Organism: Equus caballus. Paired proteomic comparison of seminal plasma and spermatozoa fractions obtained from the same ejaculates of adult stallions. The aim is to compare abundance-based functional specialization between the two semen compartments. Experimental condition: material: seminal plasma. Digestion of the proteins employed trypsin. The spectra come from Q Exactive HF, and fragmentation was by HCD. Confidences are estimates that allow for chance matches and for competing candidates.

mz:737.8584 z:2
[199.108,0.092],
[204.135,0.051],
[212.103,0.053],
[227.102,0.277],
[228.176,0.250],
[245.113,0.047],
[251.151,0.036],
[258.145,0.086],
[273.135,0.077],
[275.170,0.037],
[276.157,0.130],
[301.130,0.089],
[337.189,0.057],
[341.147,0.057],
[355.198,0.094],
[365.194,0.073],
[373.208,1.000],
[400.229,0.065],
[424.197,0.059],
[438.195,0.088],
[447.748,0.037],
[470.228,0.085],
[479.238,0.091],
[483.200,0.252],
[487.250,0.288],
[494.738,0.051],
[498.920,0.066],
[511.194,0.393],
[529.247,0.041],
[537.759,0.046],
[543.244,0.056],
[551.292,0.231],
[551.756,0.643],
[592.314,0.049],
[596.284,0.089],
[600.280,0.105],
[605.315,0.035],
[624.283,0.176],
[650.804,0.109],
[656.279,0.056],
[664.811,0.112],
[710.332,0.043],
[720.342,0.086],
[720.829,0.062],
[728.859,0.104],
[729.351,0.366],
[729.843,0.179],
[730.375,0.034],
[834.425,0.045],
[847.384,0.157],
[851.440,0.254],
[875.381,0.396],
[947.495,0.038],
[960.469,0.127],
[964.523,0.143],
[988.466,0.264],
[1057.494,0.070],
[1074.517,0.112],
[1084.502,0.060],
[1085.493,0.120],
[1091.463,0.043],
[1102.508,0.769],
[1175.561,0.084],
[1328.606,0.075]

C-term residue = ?
It is lysine (K).

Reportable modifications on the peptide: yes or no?
Yes, the peptide bears cyclisation to pyroglutamate on the N-terminus.

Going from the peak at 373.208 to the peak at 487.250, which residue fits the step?
Gap of 114.042 observed, consistent with residue mass 114.043 for asparagine (N).

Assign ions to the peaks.
373.208 y3, 1102.508 b9, 551.756 b9^2, 875.381 b7, 511.194 b4, 729.351 precursor-NH3^2, 487.250 y4, 227.102 int(PE), 988.466 b8, 851.440 y7, 483.200 a4, 551.292 y9^2, 624.283 b5, 847.384 a7, 964.523 y8, 276.157 y2, 960.469 a8, 1085.493 b9-NH3, 1074.517 a9, 664.811 b11^2, 600.280 b10^2, 728.859 precursor-H2O^2, 355.198 y3-H2O, 199.108 int(PE-CO), 479.238 int(NHLN), 596.284 a5, 438.195 b7^2, 258.145 y2-H2O, 470.228 y4-NH3, 1328.606 b11, 365.194 int(HLN), 1084.502 b9-H2O, 341.147 int(NPE), 543.244 b9-NH3^2, 212.103 int(NP), 494.738 b8^2, 947.495 y8-NH3, 251.151 int(HL)

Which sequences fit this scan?
(pyro)-QFDHLNHLNPEK
How sure: 0.99

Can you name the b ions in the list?
b4, b5, b7, b8, b9, b10 and b11.

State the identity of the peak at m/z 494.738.
The signal at m/z 494.738 is annotated b8^2: the first 8 residues (QFDHLNHL), charge 2+.